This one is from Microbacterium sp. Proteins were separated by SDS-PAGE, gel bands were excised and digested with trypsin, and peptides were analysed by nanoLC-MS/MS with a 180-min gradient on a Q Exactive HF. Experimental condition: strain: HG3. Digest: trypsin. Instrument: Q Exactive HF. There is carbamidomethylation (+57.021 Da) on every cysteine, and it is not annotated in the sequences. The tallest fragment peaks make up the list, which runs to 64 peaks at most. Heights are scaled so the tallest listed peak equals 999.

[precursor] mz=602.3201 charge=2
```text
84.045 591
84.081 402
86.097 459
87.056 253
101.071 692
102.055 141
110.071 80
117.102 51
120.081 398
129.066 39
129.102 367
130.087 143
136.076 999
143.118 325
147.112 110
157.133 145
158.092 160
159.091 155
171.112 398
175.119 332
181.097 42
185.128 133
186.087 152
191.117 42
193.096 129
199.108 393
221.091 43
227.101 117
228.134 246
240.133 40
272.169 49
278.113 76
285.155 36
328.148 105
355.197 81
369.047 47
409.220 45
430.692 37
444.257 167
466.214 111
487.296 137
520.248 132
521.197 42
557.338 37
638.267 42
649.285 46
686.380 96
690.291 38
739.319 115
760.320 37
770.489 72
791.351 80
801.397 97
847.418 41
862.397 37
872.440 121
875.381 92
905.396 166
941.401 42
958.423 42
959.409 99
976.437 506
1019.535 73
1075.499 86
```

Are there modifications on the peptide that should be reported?
Nope.

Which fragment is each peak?
84.05 imm. E-H2O; 86.10 imm. L/I; 102.06 imm. E; 120.08 imm. F; 157.13 a2; 158.09 y1-NH3; 175.12 y1; 185.13 b2; 444.26 y4; 557.34 y5; 686.38 y6; 801.40 y7; 872.44 y8

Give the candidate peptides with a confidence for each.
1) ALFADELPATR (99%)

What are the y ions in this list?
y1, y4, y5, y6, y7 and y8.